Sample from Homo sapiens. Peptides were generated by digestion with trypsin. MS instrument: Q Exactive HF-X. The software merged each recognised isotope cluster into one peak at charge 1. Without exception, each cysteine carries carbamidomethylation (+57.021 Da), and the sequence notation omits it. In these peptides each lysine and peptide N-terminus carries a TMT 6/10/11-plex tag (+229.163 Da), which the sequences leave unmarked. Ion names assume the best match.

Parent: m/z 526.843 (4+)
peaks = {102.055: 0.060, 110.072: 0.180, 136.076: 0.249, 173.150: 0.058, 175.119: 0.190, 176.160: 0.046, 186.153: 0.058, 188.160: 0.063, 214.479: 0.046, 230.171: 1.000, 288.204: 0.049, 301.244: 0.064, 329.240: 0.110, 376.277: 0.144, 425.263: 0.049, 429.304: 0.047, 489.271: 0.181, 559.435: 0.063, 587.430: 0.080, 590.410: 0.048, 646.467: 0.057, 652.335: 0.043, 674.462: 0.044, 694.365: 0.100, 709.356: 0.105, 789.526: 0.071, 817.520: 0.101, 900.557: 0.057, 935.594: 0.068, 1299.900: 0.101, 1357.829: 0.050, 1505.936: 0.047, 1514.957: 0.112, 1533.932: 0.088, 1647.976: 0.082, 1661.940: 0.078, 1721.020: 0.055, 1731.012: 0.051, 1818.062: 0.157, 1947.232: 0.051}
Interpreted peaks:
m/z 376.277: y1 +K
m/z 590.410: y3 +LT
m/z 587.430: b1 +K
m/z 674.462: b2 +S
m/z 1514.957: b8
m/z 559.435: a1
m/z 646.467: a2
m/z 230.171: cleaved tag
Potential peptides: {"KSPIKASDLTK": "probable, 90%"}
Mods: only the fixed ones; Molecular formula: C84[13C]16H174N18[15N]4O25; Theoretical neutral mass: 2103.3439 Da; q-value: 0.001; Protein's organism: Homo sapiens; Precursor neutral mass: 2103.343 Da; Residues whose order the peaks leave open: P3-D8, L9-T10